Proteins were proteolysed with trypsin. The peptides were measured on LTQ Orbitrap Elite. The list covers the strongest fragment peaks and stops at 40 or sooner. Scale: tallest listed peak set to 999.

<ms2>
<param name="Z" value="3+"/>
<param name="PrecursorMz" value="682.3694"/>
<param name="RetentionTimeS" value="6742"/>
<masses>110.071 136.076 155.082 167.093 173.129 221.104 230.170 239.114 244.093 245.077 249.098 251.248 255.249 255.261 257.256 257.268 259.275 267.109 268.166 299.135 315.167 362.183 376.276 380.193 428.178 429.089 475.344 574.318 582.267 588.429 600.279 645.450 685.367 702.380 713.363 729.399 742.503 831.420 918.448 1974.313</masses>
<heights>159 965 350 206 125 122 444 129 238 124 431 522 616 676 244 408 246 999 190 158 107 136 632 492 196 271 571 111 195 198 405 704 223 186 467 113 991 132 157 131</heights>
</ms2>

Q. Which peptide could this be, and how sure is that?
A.
1. EHIYGLPSNEYPGLVK(+229.16) 0.99

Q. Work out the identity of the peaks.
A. y1 = 376.276, y2 = 475.344, y3 = 588.429, y4 = 645.450, y5 = 742.503, b2 = 267.109, b3 = 380.193, b5 = 600.279, b6 = 713.363, b2-18 = 249.098, b3-18 = 362.183, b5-18 = 582.267, a2 = 239.114, a6 = 685.367, internal PG = 155.082, internal NE = 244.093, internal GLP = 268.166, internal PSN = 299.135, internal PSNE = 428.178, imm(H) = 110.071, imm(Y) = 136.076, whole tag = 230.170